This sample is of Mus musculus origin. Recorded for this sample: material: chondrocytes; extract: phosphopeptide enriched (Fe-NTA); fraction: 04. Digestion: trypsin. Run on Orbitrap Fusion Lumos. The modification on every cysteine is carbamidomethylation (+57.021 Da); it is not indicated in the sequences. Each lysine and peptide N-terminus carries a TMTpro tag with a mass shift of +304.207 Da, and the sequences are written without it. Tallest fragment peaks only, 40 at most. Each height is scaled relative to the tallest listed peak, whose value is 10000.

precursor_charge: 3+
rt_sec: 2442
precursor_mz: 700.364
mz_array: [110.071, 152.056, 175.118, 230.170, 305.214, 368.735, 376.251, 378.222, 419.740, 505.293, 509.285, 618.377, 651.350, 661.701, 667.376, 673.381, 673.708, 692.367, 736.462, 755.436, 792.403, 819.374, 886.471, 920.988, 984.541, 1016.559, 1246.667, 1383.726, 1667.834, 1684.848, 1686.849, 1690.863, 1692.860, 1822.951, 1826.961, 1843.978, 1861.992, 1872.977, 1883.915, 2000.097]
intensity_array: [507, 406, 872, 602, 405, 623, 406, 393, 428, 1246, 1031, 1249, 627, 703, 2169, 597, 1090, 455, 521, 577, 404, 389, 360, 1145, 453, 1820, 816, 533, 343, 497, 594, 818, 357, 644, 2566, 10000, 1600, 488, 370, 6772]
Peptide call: AEIHTQPS[+79.9663]DKER, probable, 95%
Cleavages seen: 7 of 11
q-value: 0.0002
Taxon: Mus musculus
Order not shown by the fragments: T5-Q6, P7-D9, K10-E11
Marked peaks: 110.071 imm. H; 175.118 y1; 305.214 tag ion; 368.735 y3^2; 376.251 b1; 378.222 b4^2; 419.740 b5-H2O^2; 505.293 b2; 509.285 y6-H3PO4^2; 618.377 b3; 692.367 y9-H3PO4^2; 736.462 y3; 755.436 b4; 984.541 b6; 1246.667 y8-H3PO4; 1383.726 y9-H3PO4